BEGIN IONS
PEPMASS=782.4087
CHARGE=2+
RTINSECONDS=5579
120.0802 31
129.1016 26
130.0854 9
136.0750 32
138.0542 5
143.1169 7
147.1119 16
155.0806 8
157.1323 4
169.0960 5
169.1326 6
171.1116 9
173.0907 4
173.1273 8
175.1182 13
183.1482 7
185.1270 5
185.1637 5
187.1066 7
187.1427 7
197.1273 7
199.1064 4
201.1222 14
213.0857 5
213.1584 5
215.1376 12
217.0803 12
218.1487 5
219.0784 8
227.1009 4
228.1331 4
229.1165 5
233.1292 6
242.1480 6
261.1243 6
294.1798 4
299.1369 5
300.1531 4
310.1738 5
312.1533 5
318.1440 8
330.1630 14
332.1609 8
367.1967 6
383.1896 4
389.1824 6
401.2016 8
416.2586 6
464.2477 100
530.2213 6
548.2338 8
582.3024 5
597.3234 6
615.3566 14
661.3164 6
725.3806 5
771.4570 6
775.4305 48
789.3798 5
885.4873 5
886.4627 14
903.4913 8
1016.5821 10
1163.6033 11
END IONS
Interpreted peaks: 147.11 [y1], 310.17 [y2], 367.20 [y3], 464.25 [y4], 775.43 [y7], 903.49 [y8], 1016.58 [y9], 1163.60 [y10], 582.30 [y10++], 217.08 [b2], 330.16 [b3], 401.20 [b4], 548.23 [b5], 661.32 [b6], 789.38 [b7], 129.10 [y1-H2O], 130.09 [y1-NH3], 885.49 [y8-H2O], 886.46 [y8-NH3], 312.15 [b3-H2O], 383.19 [b4-H2O], 530.22 [b5-H2O], 597.32 [b6-CH4SO], 725.38 [b7-CH4SO], 155.08 [int(PG)], 157.13 [int(LA-CO)], 171.11 [int(PT-CO)], 185.13 [int(LA)], 187.14 [int(TI-CO)], 197.13 [int(TI-H2O)], 199.11 [int(PT)], 201.12 [int(N(deam)L-CO)], 215.14 [int(TI)], 219.08 [int(AM(ox))], 229.12 [int(N(deam)L)], 233.13 [int(M(ox)L-CO)], 242.15 [int(LQ)], 261.12 [int(M(ox)L)], 300.15 [int(N(deam)LA)], 318.14 [int(PGY)], 332.16 [int(LAM(ox))], 389.18 [int(M(ox)LQ)], 136.08 [imm(Y)]
Proposed sequence: TN(deam)LAM(ox)LQPTIPGYK [98%]
Formula: C70H114N16O22S
Monoisotopic mass: 1562.8014 Da
Error: +0.9 ppm
Intensity explained: 76%
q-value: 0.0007
Residues the ladder does not order: T1-N2, P8-I10

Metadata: Protease: trypsin. Fragment spectra were generated by HCD and measured on Q Exactive Plus.